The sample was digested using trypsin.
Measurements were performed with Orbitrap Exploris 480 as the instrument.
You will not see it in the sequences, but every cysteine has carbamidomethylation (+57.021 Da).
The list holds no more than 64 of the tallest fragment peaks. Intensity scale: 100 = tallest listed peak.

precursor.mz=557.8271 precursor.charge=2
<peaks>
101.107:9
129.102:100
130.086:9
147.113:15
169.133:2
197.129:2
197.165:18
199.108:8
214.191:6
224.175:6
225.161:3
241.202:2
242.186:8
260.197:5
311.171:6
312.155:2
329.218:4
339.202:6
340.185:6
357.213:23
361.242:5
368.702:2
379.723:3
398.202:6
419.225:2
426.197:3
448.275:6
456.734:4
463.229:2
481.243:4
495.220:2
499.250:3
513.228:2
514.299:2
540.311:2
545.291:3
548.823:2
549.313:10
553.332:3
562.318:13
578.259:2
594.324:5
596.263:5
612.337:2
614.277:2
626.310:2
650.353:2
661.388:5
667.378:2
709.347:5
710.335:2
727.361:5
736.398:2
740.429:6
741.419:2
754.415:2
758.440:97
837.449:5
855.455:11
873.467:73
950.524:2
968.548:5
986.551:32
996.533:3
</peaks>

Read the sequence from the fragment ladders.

Precursor m/z 557.8271 at 2+ works out to 1113.640 Da neutral mass.

y-ion series, C-terminus onward, starting at 19.018 (water plus a proton):
y1 147.113: +128.095 = K
y2 260.197: +113.084 = L/I
y3 361.242: +101.045 = T
y4 448.275: +87.033 = S
y5 562.318: +114.043 = N
y6 661.388: +99.070 = V
y7 758.440: +97.052 = P
y8 873.467: +115.027 = D
y9 986.551: +113.084 = L/I
Delta mass, final y ion to intact peptide (MH+): 128.10 = K

The b series goes from the N-terminus, and its starting value is a proton (1.007):
b2 242.186: +241.179 = a mass that would fit K + L/I
b3 357.213: +115.027 = D
b5 553.332: +196.119 = a mass that would fit P + V
b6 667.378: +114.046 = N
b7 754.415: +87.037 = S
b8 855.455: +101.040 = T
b9 968.548: +113.093 = L/I
From the last b ion up to MH+ less water: 128.09 = K

Peptide match KIDPVNSTLK; calc. mass 1113.639 Da. The ladders do not distinguish L from I.

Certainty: firm
Peak identities: 147.113 [y1], 260.197 [y2], 361.242 [y3], 448.275 [y4], 562.318 [y5], 661.388 [y6], 758.440 [y7], 379.723 [y7++], 873.467 [y8], 986.551 [y9], 242.186 [b2], 357.213 [b3], 553.332 [b5], 667.378 [b6], 754.415 [b7], 855.455 [b8], 968.548 [b9], 129.102 [y1-H2O], 130.086 [y1-NH3], 545.291 [y5-NH3], 740.429 [y7-H2O], 741.419 [y7-NH3], 224.175 [b2-H2O], 225.161 [b2-NH3], 339.202 [b3-H2O], 340.185 [b3-NH3], 650.353 [b6-NH3], 736.398 [b7-H2O], 368.702 [b7-H2O++], 837.449 [b8-H2O], 419.225 [b8-H2O++], 950.524 [b9-H2O], 101.107 [a1], 214.191 [a2], 329.218 [a3], 548.823 [precursor-H2O++], 549.313 [precursor-NH3++], 169.133 [internal PV-CO], 197.129 [internal PV], 311.171 [internal PVN], 312.155 [internal DPV], 398.202 [internal PVNS], 426.197 [internal DPVN], 499.250 [internal PVNST], 612.337 [internal PVNSTL]